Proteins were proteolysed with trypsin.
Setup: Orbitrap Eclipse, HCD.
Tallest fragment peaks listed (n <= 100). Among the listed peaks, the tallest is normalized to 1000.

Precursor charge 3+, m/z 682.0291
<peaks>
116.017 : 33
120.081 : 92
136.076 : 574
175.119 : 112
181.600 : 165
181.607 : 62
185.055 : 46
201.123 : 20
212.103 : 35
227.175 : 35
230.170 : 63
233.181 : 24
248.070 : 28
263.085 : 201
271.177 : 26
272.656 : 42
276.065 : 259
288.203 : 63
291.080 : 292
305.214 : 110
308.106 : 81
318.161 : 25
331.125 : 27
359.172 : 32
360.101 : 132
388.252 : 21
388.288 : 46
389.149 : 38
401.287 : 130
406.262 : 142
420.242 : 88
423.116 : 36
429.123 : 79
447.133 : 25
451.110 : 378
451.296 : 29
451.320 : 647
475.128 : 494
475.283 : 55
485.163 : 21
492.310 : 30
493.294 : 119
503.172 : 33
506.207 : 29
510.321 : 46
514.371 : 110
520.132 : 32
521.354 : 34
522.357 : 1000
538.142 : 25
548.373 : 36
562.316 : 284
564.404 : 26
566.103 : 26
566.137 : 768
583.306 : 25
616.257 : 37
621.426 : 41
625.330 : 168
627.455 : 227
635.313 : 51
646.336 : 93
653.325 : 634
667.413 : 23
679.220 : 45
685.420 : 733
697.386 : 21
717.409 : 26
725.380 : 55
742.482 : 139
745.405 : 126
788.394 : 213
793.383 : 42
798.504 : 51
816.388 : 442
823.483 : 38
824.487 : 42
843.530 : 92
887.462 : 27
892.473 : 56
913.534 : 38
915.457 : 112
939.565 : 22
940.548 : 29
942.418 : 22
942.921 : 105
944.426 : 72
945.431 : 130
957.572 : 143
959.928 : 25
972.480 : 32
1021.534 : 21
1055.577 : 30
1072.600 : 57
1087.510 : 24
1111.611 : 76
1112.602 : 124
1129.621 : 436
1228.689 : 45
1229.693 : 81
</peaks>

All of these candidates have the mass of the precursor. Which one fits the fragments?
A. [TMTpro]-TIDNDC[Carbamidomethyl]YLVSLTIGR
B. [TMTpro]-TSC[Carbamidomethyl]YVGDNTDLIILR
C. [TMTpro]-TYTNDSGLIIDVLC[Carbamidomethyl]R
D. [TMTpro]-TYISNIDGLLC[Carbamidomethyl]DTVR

Select B ([TMTpro]-TSC[Carbamidomethyl]YVGDNTDLIILR).

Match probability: 0.99
Labelled peaks:
136.08 → imm(Y)
175.12 → y1+
271.18 → y2-NH3+
288.20 → y2+
305.21 → tag ion
331.13 → int. DNT
401.29 → y3+
406.26 → b1+
475.28 → b2-H2O+
493.29 → b2+
514.37 → y4+
625.33 → a3+
627.46 → y5+
635.31 → b3-H2O+
653.33 → b3+
742.48 → y6+
788.39 → a4+
816.39 → b4+
843.53 → y7+
887.46 → a5+
915.46 → b5+
939.57 → y8-H2O+
940.55 → y8-NH3+
957.57 → y8+
972.48 → b6+
1055.58 → y9-NH3+
1072.60 → y9+
1087.51 → b7+
1111.61 → y10-H2O+
1112.60 → y10-NH3+
1129.62 → y10+
1228.69 → y11+